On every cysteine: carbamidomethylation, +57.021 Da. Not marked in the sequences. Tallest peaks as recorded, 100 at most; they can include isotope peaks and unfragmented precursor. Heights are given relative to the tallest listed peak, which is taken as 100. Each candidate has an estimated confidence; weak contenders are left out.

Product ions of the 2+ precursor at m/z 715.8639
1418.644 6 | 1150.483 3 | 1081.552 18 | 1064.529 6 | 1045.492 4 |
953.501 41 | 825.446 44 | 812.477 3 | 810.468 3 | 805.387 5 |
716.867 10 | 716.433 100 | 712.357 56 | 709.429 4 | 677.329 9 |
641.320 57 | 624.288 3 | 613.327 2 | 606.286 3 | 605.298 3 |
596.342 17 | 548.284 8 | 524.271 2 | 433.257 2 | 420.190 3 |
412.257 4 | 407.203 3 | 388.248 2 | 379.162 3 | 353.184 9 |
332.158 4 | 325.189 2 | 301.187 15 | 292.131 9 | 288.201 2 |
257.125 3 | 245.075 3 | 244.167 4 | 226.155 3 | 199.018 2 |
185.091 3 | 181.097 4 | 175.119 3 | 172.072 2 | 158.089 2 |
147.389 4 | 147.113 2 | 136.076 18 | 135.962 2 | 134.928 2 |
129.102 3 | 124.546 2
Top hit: VSYQQIAPHMTR
How sure: near certain, 99%
Modifications: none
Formula: C62H99N19O18S
Calculated mass: 1429.7136 Da
Precursor mass error: -0.3 ppm
Share of listed intensity explained: 52%
Cleavages seen: 7 of 11
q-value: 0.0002
Precursor neutral mass: 1429.713 Da
Order not fixed by the main ion series: V1-Y3, P8-H9, M10-T11
Peaks accounted for: 175.119 y(1), 407.203 y(3), 641.320 y(5), 712.357 y(6), 825.446 y(7), 953.501 y(8), 1081.552 y(9), 606.286 b(5), 158.089 y(1)-NH3, 624.288 y(5)-NH3, 1064.529 y(9)-NH3, 332.158 b(3)-H2O, 257.125 int QQ, 292.131 int YQ, 379.162 int SYQ, 420.190 int YQQ, 136.076 imm Y

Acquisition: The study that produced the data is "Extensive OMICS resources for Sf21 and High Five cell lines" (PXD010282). Organisms in this study: Spodoptera frugiperda and Trichoplusia ni. Experimental condition: strain: High Five; material: cells; extract: tryptic peptides, high pH reversed-phase prefractionated; method: MaxQuant Andromeda peak list, HCD FTMS. The digest was prepared with trypsin. Fragments with a clear isotope pattern were recalculated as singly charged ions.